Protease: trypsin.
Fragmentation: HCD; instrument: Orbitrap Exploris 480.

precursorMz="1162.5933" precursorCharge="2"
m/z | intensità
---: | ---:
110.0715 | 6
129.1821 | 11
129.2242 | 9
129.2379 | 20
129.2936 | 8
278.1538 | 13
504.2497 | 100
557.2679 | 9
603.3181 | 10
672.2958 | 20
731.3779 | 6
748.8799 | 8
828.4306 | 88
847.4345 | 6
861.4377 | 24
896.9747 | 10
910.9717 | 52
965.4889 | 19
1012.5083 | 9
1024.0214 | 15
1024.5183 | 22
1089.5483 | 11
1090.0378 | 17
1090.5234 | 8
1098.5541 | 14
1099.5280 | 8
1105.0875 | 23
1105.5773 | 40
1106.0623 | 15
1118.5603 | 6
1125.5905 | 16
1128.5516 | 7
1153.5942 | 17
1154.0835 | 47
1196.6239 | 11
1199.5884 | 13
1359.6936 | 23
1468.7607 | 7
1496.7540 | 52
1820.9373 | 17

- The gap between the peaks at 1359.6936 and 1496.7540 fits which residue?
  The spacing comes out at 137.0604. That corresponds to histidine (H), residue mass 137.0589.

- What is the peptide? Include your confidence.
  DLGRDDLNIIAYHPGAVPEMK
Confidence in the match: 99%

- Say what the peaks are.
  504.2497 y4
828.4306 y8
1496.7540 b13
910.9717 b17 2+
1154.0835 precursor-NH3 2+
861.4377 b16 2+
1105.0875 y20 2+
1359.6936 b12
1024.5183 b19 2+ M+1
672.2958 b6
965.4889 y9
1153.5942 precursor-H2O 2+
1820.9373 b17
1125.5905 b10
1024.0214 b19 2+
278.1538 y2
1199.5884 y11
1196.6239 b11
1089.5483 b20 2+
603.3181 y5
557.2679 b5
1012.5083 b9
748.8799 b13 2+
1128.5516 y10
1468.7607 a13
731.3779 y7
110.0715 immonium H